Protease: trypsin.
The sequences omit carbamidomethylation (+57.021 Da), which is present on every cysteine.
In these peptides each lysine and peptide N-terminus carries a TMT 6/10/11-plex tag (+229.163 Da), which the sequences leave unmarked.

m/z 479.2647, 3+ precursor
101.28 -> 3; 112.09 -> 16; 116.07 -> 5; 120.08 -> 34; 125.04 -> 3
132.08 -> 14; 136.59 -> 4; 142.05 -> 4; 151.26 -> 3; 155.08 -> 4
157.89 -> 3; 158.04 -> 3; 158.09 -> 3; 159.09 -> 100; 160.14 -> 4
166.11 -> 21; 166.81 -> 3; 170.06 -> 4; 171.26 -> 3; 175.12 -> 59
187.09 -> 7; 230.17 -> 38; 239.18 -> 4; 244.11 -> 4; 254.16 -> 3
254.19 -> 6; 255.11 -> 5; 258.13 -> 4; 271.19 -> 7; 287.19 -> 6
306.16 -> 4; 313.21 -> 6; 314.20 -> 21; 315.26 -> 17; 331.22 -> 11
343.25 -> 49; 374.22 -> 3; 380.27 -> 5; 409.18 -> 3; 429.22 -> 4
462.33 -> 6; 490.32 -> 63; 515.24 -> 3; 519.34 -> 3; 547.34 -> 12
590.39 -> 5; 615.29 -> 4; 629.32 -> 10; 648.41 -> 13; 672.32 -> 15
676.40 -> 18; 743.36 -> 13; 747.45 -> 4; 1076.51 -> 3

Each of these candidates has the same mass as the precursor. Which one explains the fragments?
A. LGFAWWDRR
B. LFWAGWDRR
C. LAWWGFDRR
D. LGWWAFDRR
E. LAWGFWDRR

Answer: B, LFWAGWDRR.

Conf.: 0.99
Matched peaks:
175.12	y1
331.22	y2
166.11	y2^2+
343.25	b1
490.32	b2
676.40	b3
747.45	b4
158.09	y1-NH3
313.21	y2-H2O
314.20	y2-NH3
429.22	y3-NH3
615.29	y4-NH3
672.32	y5-NH3
743.36	y6-NH3
1076.51	y8-NH3
315.26	a1
462.33	a2
648.41	a3
244.11	internal GW
515.24	internal GWDR
112.09	Imm-R-NH3
120.08	Imm-F
159.09	Imm-W
230.17	whole tag